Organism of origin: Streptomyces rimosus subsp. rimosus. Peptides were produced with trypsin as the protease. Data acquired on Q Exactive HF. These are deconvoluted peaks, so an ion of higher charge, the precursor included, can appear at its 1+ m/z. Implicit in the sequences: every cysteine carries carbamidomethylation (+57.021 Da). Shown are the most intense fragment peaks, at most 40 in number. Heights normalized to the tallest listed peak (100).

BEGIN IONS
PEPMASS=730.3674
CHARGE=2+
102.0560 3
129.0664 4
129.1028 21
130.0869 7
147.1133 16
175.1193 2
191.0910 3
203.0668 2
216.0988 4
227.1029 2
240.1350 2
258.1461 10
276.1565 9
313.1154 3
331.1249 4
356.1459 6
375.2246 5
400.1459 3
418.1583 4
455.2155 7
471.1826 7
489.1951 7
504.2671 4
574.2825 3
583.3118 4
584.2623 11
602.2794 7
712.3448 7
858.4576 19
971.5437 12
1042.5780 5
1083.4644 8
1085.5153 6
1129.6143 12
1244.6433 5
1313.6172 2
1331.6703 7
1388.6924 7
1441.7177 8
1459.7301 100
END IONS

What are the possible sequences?
AGSDSALKPEEVEK - 99%

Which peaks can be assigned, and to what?
| m/z | ion |
|---|---|
| 102.0560 | immonium E |
| 129.0664 | b2 |
| 129.1028 | y1-H2O |
| 130.0869 | y1-NH3 |
| 147.1133 | y1 |
| 203.0668 | SD internal |
| 216.0988 | b3 |
| 227.1029 | PE internal |
| 258.1461 | y2-H2O |
| 276.1565 | y2 |
| 313.1154 | b4-H2O |
| 331.1249 | b4 |
| 356.1459 | PEE internal |
| 375.2246 | y3 |
| 400.1459 | b5-H2O |
| 418.1583 | b5 |
| 455.2155 | PEEV internal |
| 471.1826 | b6-H2O |
| 489.1951 | b6 |
| 504.2671 | y4 |
| 574.2825 | a7 |
| 602.2794 | b7 |
| 858.4576 | y7 |
| 971.5437 | y8 |
| 1042.5780 | y9 |
| 1085.5153 | b11 |
| 1129.6143 | y10 |
| 1244.6433 | y11 |
| 1313.6172 | b13 |
| 1331.6703 | y12 |
| 1388.6924 | y13 |
| 1459.7301 | precursor |

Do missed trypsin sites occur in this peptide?
No.